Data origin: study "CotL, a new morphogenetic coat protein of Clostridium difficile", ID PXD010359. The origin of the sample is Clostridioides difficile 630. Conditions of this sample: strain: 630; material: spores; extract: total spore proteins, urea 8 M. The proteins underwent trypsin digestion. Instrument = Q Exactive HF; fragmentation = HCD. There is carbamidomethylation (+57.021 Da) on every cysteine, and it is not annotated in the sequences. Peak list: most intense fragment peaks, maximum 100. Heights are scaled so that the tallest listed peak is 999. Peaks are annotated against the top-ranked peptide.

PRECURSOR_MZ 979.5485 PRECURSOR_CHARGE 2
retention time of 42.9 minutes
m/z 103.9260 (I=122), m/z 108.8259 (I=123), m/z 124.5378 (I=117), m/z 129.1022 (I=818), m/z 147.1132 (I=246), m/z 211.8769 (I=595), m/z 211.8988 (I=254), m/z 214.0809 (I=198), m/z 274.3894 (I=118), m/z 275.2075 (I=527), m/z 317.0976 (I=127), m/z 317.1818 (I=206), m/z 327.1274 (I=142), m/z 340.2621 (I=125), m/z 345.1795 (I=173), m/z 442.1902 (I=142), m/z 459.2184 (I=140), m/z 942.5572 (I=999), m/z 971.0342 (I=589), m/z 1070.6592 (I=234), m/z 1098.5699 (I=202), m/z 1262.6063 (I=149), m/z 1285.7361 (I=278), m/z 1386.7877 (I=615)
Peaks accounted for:
- y1, 147.1132
- y2, 275.2075
- y8, 942.5572
- y9, 1070.6592
- y11, 1285.7361
- y12, 1386.7877
- b4, 345.1795
- b5, 459.2184
- y1-H2O, 129.1022
- b3-H2O, 214.0809
- b5-NH3, 442.1902
- a4, 317.1818
- parent-NH3²⁺, 971.0342
Proposed sequence: SSGINLTNTKPIENTIKK
Confidence: 90%
Mass error: -1.0 ppm | Cleavages seen: 8 of 17 | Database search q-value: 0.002 | From protein: Oligopeptidase F (CD630_34890, Q180Y9) | Protein positions: 561-578 | Species: Clostridioides difficile | Order taken from the database: S1-I4, N8-T9, P11-I16